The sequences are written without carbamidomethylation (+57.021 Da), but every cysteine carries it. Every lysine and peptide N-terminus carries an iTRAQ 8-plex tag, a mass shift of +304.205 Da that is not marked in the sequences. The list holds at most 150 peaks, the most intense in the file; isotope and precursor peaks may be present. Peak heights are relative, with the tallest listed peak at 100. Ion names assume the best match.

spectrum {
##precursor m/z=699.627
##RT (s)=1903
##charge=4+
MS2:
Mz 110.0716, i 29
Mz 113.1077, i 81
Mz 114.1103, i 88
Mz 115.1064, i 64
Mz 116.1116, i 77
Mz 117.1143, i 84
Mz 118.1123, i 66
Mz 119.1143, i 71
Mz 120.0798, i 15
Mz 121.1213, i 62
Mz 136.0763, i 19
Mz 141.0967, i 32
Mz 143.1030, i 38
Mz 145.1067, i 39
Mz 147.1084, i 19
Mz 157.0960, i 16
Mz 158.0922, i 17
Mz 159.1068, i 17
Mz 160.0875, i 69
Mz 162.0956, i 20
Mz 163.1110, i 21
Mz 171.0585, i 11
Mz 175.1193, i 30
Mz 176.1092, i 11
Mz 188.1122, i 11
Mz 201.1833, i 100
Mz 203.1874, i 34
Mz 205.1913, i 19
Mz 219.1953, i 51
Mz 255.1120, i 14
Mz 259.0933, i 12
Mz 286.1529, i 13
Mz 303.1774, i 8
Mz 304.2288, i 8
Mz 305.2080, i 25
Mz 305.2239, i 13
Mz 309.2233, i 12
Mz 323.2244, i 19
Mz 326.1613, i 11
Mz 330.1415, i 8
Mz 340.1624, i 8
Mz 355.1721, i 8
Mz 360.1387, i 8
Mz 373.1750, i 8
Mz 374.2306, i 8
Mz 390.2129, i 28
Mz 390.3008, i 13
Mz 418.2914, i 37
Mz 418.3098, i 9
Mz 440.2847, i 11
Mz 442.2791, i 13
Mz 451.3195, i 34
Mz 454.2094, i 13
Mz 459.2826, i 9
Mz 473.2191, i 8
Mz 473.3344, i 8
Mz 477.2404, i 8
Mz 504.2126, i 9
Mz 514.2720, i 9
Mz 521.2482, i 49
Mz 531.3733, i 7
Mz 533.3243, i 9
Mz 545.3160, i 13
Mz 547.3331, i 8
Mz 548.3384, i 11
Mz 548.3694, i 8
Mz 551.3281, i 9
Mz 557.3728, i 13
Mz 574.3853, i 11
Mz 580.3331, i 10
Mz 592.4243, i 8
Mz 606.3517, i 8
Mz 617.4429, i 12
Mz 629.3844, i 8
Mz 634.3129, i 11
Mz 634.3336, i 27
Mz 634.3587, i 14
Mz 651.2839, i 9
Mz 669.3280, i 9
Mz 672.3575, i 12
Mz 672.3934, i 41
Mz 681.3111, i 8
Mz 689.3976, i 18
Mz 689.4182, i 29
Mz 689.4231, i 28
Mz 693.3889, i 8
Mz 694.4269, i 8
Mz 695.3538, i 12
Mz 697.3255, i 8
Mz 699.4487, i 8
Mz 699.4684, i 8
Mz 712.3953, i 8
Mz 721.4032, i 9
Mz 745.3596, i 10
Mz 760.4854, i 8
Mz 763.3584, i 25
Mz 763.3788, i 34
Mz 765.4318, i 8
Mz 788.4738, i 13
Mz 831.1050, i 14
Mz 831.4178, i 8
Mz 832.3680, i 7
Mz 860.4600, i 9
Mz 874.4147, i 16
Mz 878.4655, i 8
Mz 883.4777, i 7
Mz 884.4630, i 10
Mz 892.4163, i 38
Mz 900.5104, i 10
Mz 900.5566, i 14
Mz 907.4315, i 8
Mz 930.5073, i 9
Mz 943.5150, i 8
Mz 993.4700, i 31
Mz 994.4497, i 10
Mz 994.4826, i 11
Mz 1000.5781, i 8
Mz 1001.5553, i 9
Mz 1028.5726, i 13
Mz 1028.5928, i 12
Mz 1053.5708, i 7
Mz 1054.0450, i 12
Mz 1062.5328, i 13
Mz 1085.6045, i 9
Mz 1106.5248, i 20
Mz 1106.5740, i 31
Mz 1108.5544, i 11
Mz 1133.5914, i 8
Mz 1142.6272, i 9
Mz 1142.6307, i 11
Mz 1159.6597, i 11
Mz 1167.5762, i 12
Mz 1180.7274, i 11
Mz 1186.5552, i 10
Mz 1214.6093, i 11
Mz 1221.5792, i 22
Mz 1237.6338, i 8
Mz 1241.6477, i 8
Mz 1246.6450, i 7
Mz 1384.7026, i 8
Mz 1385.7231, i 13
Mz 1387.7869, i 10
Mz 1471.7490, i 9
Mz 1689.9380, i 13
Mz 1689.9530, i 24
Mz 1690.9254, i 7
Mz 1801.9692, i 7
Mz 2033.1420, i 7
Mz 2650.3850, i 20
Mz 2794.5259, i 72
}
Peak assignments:
ion	m/z
tag reporter	113.1077
tag reporter	114.1103
tag reporter	115.1064
tag reporter	116.1116
tag reporter	117.1143
tag reporter	118.1123
tag reporter	119.1143
tag reporter	121.1213
y1-17	158.0922
y1	175.1193
y3-17	286.1529
y3	303.1774
int. PNQ	340.1624
int. TEE	360.1387
y4	390.2129
a1	390.3008
b1	418.2914
y5	521.2482
b2-17	557.3728
y6	634.3336
b3-17	672.3934
b3	689.4231
b14^3	721.4032
y7-18	745.3596
y7	763.3788
y8-18	874.4147
y14^2	884.4630
y8	892.4163
b5	900.5104
y9	993.4700
b6	1028.5726
y17^2	1054.0450
b7	1085.6045
y10	1106.5740
b8	1142.6272
y11	1221.5792
b10	1689.9530
b13	2033.1420
Putative peptide: IRDPNQGGKDITEEIMSGAR
Confidence: 99%
PTMs: only the fixed ones
Chemical formula: C103[13C]14H199N35[15N]2O39S
Calculated mass: 2794.4857 Da
Bonds covered: 16 of 19
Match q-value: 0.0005
Organism: Mus musculus
Measured neutral mass: 2794.479 Da

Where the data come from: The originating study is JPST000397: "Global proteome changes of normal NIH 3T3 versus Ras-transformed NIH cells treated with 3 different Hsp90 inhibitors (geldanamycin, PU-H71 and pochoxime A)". Organism: Mus musculus. The protease used was trypsin. Instrument used: TripleTOF 5600.